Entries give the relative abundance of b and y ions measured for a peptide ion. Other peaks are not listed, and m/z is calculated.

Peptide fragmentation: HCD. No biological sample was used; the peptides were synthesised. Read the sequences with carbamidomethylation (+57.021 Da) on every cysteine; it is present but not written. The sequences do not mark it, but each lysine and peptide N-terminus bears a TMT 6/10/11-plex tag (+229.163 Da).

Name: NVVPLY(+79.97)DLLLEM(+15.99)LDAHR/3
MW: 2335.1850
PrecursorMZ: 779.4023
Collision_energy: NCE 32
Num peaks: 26
175.119 11 y1
312.178 6 y2
344.213 2 b1
379.684 4 y6++
383.215 16 y3
443.282 14 b2
444.206 3 y7++
498.242 12 y4
500.748 9 y8++
542.350 100 b3
557.290 7 y9++
611.326 9 y5
613.832 2 y10++
639.403 1 b4
752.487 9 b5
758.361 13 y6
887.404 24 y7
897.928 2 y14++
995.516 3 b6
1000.488 23 y8
1110.543 42 b7
1113.572 8 y9
1223.627 14 b8
1226.656 1 y10
1336.712 6 b9
1578.838 1 b11

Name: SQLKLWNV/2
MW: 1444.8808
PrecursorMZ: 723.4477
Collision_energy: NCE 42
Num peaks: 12
232.129 5 y2
317.202 42 b1
445.261 75 b2
458.305 100 b4++
514.847 58 b5++
558.345 53 b3
607.887 22 b6++
664.908 24 b7++
888.550 11 y5
915.603 10 b4
1001.635 6 y6
1129.693 4 y7

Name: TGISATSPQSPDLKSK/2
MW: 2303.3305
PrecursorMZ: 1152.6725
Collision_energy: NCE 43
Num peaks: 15
331.218 45 b1
376.276 21 y1
388.239 100 b2
463.308 29 y2
501.323 60 b3
588.355 70 b4
659.393 40 b5
760.440 23 b6
820.566 15 y3
847.472 13 b7
933.650 24 y4
1072.584 4 b9
1145.729 13 y6
1232.761 5 y7
1457.873 4 y9

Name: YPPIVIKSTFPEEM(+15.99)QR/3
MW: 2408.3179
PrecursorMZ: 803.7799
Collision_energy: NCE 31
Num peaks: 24
175.119 14 y1
303.178 3 y2
393.234 100 b1
450.213 4 y3
490.286 6 b2
579.255 6 y4
635.420 16 b7++
678.936 9 b8++
700.423 7 b4
729.460 14 b9++
749.382 7 y10++
802.994 26 b10++
805.351 11 y6
805.924 5 y11++
855.458 7 y12++
916.042 11 b12++
952.419 5 y7
960.527 10 y14++
980.563 14 b13++
1009.053 74 y15++
1053.467 5 y8
1054.081 2 b14++
1118.110 4 b15++
1140.499 8 y9

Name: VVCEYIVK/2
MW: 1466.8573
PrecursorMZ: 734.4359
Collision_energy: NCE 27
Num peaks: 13
329.239 81 b1
376.276 100 y1
428.307 48 b2
475.344 43 y2
588.338 9 b3
588.428 15 y3
717.380 33 b4
751.492 39 y4
880.444 19 b5
993.528 33 b6
1040.565 52 y6
1092.596 36 b7
1139.633 51 y7

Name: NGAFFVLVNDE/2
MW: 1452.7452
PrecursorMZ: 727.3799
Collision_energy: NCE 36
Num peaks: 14
148.060 6 y1
263.087 18 y2
344.213 4 b1
377.130 10 y3
401.235 3 b2
472.272 19 b3
476.199 2 y4
589.283 1 y5
619.340 57 b4
766.409 100 b5
865.477 89 b6
978.561 37 b7
1077.629 5 b8
1191.672 1 b9

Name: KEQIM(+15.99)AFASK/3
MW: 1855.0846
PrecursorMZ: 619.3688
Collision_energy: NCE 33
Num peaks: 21
294.218 10 b1++
358.739 52 b2++
376.276 28 y1
422.768 100 b3++
450.247 2 y6++
463.308 71 y2
479.310 87 b4++
534.345 85 y3
552.828 64 b5++
587.428 7 b1
588.347 53 b6++
661.881 38 b7++
681.413 63 y4
697.399 21 b8++
716.471 9 b2
740.915 8 b9++
752.450 51 y5
844.529 12 b3
899.486 12 y6
957.613 11 b4
1012.570 4 y7

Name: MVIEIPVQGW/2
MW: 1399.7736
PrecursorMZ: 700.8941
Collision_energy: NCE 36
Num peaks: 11
205.097 10 y1
262.119 8 y2
361.211 9 b1
390.177 3 y3
460.279 17 b2
573.363 17 b3
586.298 4 y5
702.406 100 b4
815.490 57 b5
912.543 5 b6
1011.611 8 b7

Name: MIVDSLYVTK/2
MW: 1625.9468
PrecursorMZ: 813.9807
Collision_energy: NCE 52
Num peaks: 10
361.211 100 b1
376.276 16 y1
474.295 39 b2
477.323 10 y2
573.363 9 b3
576.392 2 y3
688.390 44 b4
739.455 2 y4
775.422 16 b5
888.506 2 b6

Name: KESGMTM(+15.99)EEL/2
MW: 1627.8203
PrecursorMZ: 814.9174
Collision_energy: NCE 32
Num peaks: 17
132.102 9 y1
261.145 3 y2
390.187 1 y3
496.286 24 b5++
537.222 3 y4
546.810 60 b6++
587.428 10 b1
620.328 43 b7++
684.849 76 b8++
716.471 10 b2
749.370 100 b9++
803.503 7 b3
860.524 7 b4
991.565 23 b5
1092.612 14 b6
1239.648 3 b7
1368.690 3 b8

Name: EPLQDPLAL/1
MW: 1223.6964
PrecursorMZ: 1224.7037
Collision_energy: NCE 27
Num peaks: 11
359.213 20 b1
413.276 5 y4
456.266 1 b2
528.303 1 y5
569.350 8 b3
697.408 16 b4
812.435 100 b5
866.498 22 y8
909.488 2 b6
1022.572 8 b7
1093.609 16 b8

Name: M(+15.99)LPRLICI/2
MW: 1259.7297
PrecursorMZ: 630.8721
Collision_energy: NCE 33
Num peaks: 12
132.102 3 y1
292.133 100 y2
372.225 17 b4++
377.206 29 b1
405.217 8 y3
428.767 6 b5++
485.309 17 b6++
490.290 22 b2
518.301 3 y4
565.325 20 b7++
771.455 38 y6
884.539 23 y7

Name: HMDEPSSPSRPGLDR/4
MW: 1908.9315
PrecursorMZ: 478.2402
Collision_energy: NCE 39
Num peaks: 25
175.119 53 y1
184.118 12 b1++
249.638 2 b2++
279.156 3 y5++
290.146 2 y2
299.835 2 y8+++
307.152 77 b3++
357.206 2 y6++
367.229 100 b1
371.673 13 b4++
390.207 3 y11+++
400.722 5 y7++
403.230 2 y3
420.200 4 b5++
449.249 32 y8++
460.251 4 y4
492.765 27 y9++
498.270 14 b2
536.281 58 y10++
557.304 36 y5
584.807 68 y11++
613.297 50 b3
649.328 5 y12++
706.842 3 y13++
742.339 17 b4